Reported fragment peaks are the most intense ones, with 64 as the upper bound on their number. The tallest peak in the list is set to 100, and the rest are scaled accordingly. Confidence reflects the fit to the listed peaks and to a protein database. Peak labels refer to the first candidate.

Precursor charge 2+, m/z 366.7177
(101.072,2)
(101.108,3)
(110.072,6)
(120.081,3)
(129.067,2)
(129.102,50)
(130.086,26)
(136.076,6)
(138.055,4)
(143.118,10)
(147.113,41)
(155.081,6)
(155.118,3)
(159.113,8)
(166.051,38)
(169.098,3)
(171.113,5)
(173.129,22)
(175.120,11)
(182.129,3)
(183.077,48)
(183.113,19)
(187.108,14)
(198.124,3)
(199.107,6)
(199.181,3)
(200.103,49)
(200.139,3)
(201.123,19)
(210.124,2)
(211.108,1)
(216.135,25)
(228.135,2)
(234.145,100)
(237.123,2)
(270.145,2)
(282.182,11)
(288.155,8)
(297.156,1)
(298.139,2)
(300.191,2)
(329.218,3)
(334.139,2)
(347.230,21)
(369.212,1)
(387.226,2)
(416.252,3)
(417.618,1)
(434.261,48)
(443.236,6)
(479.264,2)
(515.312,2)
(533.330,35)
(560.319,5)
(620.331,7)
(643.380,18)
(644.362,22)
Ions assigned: [(147.113, "y1"), (234.145, "y2"), (347.230, "y3"), (434.261, "y4"), (533.330, "y5"), (200.103, "b2"), (129.102, "y1-H2O"), (130.086, "y1-NH3"), (216.135, "y2-H2O"), (329.218, "y3-H2O"), (416.252, "y4-H2O"), (643.380, "y6-H2O"), (644.362, "y6-NH3"), (183.077, "b2-NH3"), (159.113, "int(VS-CO)"), (169.098, "int(VS-H2O)"), (173.129, "int(SL-CO)"), (183.113, "int(SL-H2O)"), (187.108, "int(VS)"), (200.139, "int(QV-CO)"), (201.123, "int(SL)"), (228.135, "int(QV)"), (270.145, "int(SLS-H2O)"), (282.182, "int(VSL-H2O)"), (288.155, "int(SLS)"), (300.191, "int(VSL)"), (387.226, "int(VSLS)"), (101.072, "imm Q"), (101.108, "imm K")]
Sequence: AQVSLSK (high)
Calculated monoisotopic mass: 731.4178 Da | Explained intensity: 81% | Bonds covered: 5 of 6 | Neutral mass: 731.421 Da | Order taken from the database: A1-Q2

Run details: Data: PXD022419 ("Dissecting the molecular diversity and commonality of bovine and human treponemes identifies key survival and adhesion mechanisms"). Sample details: material: cell pellet. The proteins underwent trypsin digestion. Instrument for these spectra: Q Exactive.